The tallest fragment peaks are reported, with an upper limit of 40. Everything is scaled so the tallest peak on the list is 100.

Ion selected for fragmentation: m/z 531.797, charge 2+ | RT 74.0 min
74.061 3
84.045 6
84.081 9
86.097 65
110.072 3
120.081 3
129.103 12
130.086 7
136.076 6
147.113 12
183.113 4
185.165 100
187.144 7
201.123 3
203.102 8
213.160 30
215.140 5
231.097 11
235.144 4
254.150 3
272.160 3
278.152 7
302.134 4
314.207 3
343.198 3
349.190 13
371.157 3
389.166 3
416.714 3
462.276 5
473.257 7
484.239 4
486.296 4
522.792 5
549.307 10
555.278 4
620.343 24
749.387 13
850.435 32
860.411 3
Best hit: VLTEASIAMK
Reliability: 99%
PTMs: none
Monoisotopic mass: 1061.5791 Da
Matched intensity: 93%
Cleavages seen: 8 of 9
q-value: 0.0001
Source protein: Bifunctional DNA-directed RNA polymerase subunit beta-beta' (rpoBC, O25806)
Protein positions: 2841-2850
Species: Helicobacter pylori
Measured neutral mass: 1061.579 Da
Order not fixed by the main ion series: V1-L2
Annotated peaks: imm(T) (74.061), imm(E-H2O) (84.045), imm(K-NH3) (84.081), imm(L/I) (86.097), y1-H2O (129.103), y1-NH3 (130.086), y1 (147.113), int SI-H2O (183.113), a2 (185.165), int LT-CO (187.144), int SI (201.123), int TE-CO (203.102), b2 (213.160), int LT (215.140), int TE (231.097), int ASI-H2O (254.150), int ASI (272.160), y2 (278.152), int TEA (302.134), b3 (314.207), int ASIA (343.198), y3 (349.190), int TEAS (389.166), y8-H2O^2 (416.714), y4 (462.276), y9-H2O^2 (473.257), precursor-H2O^2 (522.792), y5 (549.307), y6 (620.343), y7 (749.387), y8 (850.435)

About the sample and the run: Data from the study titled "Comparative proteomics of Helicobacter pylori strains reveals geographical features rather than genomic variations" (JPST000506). Experimental condition: organism: Helicobacter pylori. Protein cleavage by trypsin.